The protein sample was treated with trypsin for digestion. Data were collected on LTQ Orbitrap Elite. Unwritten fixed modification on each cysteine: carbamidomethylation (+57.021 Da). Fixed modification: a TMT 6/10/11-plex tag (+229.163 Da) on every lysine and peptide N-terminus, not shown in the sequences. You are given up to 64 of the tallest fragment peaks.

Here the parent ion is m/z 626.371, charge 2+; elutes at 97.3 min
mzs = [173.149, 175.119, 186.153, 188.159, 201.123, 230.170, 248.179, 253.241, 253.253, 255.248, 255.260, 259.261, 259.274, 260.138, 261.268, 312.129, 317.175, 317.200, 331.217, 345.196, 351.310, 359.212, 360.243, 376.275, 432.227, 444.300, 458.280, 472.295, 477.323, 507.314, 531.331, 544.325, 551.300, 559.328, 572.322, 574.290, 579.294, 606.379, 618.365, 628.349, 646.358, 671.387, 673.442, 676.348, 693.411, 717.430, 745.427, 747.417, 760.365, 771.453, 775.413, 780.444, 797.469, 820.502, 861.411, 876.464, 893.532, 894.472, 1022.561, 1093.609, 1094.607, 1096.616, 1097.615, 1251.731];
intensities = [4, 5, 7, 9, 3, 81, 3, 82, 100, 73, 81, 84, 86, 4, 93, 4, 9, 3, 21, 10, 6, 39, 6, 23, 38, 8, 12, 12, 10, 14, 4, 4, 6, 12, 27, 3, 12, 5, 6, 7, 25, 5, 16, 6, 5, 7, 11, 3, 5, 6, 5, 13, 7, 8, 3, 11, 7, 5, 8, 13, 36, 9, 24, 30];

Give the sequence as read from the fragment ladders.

The precursor m/z of 626.371 at charge 2+ translates to a neutral mass of 1250.727 Da.

y series, read from the C-terminus, starting from water plus a proton (19.018):
y1 376.275: +357.257 = K(+229.16)
y2 507.314: +131.039 = M
y3 606.379: +99.065 = V
y4 693.411: +87.032 = S
y5 780.444: +87.033 = S
y6 893.532: +113.088 = L/I
Step from the last y ion to MH+: 358.20 = E with the terminal +229.16

Series: b; read from: N-terminus; start: a proton (1.007):
b1 359.212: +358.205 = E with the terminal +229.16
b2 472.295: +113.083 = L/I
b3 559.328: +87.033 = S
b4 646.358: +87.030 = S
b5 745.427: +99.069 = V
b6 876.464: +131.037 = M
Last b -> MH+ - H2O (whole peptide): 357.26 = K(+229.16)

The match is EISSVMK (calculated mass 1250.731 Da). Telling L from I takes more than these masses.

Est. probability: 99%
Annotation: 230.170 (whole tag); 331.217 (a1); 359.212 (b1); 376.275 (y1); 444.300 (a2); 472.295 (b2); 507.314 (y2); 531.331 (a3); 559.328 (b3); 606.379 (y3); 618.365 (a4); 628.349 (b4-H2O); 646.358 (b4); 693.411 (y4); 717.430 (a5); 745.427 (b5); 780.444 (y5); 876.464 (b6); 893.532 (y6); 1251.731 (prec)